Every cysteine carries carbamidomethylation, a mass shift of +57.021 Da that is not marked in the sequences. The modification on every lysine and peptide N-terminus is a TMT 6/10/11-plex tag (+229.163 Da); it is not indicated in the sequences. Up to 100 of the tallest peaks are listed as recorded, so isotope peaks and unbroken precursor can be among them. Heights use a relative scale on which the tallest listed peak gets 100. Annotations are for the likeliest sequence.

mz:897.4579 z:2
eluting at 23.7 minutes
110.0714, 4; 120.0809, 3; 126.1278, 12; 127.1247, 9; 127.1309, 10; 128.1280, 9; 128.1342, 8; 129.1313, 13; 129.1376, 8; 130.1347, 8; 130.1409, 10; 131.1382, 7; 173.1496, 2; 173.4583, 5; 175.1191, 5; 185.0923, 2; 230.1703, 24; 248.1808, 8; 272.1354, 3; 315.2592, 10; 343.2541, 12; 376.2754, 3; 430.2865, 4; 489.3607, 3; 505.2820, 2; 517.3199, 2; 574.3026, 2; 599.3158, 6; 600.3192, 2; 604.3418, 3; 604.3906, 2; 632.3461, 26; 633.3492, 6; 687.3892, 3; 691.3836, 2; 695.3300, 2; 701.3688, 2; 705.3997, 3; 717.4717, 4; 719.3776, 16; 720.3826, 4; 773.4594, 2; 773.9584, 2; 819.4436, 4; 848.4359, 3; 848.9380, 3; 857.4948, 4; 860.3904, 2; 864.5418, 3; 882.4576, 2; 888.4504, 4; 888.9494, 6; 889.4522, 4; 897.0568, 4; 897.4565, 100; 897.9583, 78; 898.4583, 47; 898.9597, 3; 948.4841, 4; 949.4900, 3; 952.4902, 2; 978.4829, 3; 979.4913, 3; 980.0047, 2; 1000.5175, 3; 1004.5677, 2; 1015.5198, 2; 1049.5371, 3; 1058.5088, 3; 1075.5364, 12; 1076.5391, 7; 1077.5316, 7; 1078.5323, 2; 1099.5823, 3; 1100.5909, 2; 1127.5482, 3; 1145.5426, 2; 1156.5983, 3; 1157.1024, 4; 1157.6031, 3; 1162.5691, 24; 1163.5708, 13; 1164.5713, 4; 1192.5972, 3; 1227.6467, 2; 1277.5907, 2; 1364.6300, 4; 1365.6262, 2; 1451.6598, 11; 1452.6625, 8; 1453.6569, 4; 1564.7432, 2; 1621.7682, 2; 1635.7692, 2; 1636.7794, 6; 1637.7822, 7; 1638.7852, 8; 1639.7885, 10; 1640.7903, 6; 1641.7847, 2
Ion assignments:
y1+ +R: 175.1191
y5+: 695.3300
y8+ +PSV: 978.4829
y9+ +P: 1075.5364
y10+ +S: 1162.5691
y11+ +D: 1277.5907
y12+ +S: 1364.6300
y13+ +S: 1451.6598
b1+ +I: 343.2541
b2+ +S: 430.2865
b3+ +S: 517.3199
b4+ +D: 632.3461
b5+ +S: 719.3776
b8+ +PPS: 1000.5175
b9+ +V: 1099.5823
b10+ +Q: 1227.6467
y2-NH3+: 272.1354
y9-NH3+: 1058.5088
y10-NH3+: 1145.5426
b5-H2O+: 701.3688
a1+: 315.2592
a5+: 691.3836
prec-H2O++: 888.4504
prec-NH3++: 888.9494
prec++: 897.4565
int. SP: 185.0923
imm. F: 120.0809
cleaved tag: 230.1703
reporter ion: 126.1278
reporter ion: 127.1247
reporter ion: 127.1309
reporter ion: 128.1280
reporter ion: 128.1342
reporter ion: 129.1313
reporter ion: 129.1376
reporter ion: 130.1347
reporter ion: 130.1409
reporter ion: 131.1382
b4+ iso1: 633.3492
b5+ iso1: 720.3826
prec-NH3++ iso1: 889.4522
prec++ iso1: 897.9583
prec++ iso2: 898.4583
prec++ iso3: 898.9597
y8+ iso1: 979.4913
y9+ iso1: 1076.5391
b9+ iso1: 1100.5909
y10+ iso1: 1163.5708
y10+ iso2: 1164.5713
y12+ iso1: 1365.6262
y13+ iso1: 1452.6625
y13+ iso2: 1453.6569
Hits:
#1 ISSDSPPSVQFMNR | 99%
Elemental formula: C74[13C]4H125N20[15N]O25S
Share of listed intensity explained: 77%
Cleavages seen: 10 of 13
Protein: C-X-C motif chemokine 16 (CXCL16, Q9H2A7)
Precursor neutral mass: 1792.901 Da
Order not shown by the fragments: P7-S8, F11-N13

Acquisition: Sample organism: Homo sapiens. Sample details: material: sperm from semen; clinical group: normal. Cleavage enzyme: trypsin. MS2 spectra: HCD, acquired on Orbitrap Fusion.